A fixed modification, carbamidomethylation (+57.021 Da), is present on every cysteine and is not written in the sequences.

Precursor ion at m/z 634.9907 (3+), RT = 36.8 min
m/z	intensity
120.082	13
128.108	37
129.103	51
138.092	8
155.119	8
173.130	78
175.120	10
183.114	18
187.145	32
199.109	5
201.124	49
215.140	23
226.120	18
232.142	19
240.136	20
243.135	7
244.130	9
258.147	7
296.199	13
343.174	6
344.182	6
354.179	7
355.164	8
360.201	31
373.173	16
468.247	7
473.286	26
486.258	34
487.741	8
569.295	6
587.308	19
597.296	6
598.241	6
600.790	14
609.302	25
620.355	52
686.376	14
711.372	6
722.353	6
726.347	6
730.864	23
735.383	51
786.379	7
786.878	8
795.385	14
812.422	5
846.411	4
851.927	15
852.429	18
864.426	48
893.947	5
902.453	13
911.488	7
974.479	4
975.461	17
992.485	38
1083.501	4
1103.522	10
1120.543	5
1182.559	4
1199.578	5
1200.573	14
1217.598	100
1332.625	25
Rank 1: VTLEKDPQQEDFLQGR
Estimated confidence: very high, 99%
Other possibilities: none
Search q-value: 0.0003
Residues whose order the peaks leave open: none
Ions assigned: 120.082 -> imm F; 173.130 -> a2; 175.120 -> y1; 183.114 -> b2-H2O; 187.145 -> TL-CO internal; 201.124 -> b2; 215.140 -> TL internal; 226.120 -> PQ internal; 232.142 -> y2; 240.136 -> EK-H2O internal; 243.135 -> LE internal; 244.130 -> KD internal; 258.147 -> EK internal; 296.199 -> b3-H2O; 343.174 -> y3-NH3; 344.182 -> TLE internal; 354.179 -> PQQ internal; 355.164 -> EKD-H2O internal; 360.201 -> y3; 373.173 -> EKD internal; 473.286 -> y4; 486.258 -> LEKD internal; 487.741 -> y8-H2O++; 600.790 -> y10-NH3++; 609.302 -> y10++; 620.355 -> y5; 686.376 -> b6; 722.353 -> y12-NH3++; 730.864 -> y12++; 735.383 -> y6; 786.379 -> y13-H2O++; 786.878 -> y13-NH3++; 795.385 -> y13++; 846.411 -> y7-H2O; 851.927 -> y14++; 852.429 -> y14++ M+1; 864.426 -> y7; 893.947 -> y15-NH3++; 902.453 -> y15++; 911.488 -> b8; 974.479 -> y8-H2O; 975.461 -> y8-NH3; 992.485 -> y8; 1103.522 -> y9-NH3; 1120.543 -> y9; 1199.578 -> y10-H2O; 1200.573 -> y10-NH3; 1217.598 -> y10; 1332.625 -> y11

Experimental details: Cleaved with trypsin. Tandem mass spectra were obtained on Orbitrap Exploris 480 by means of HCD fragmentation.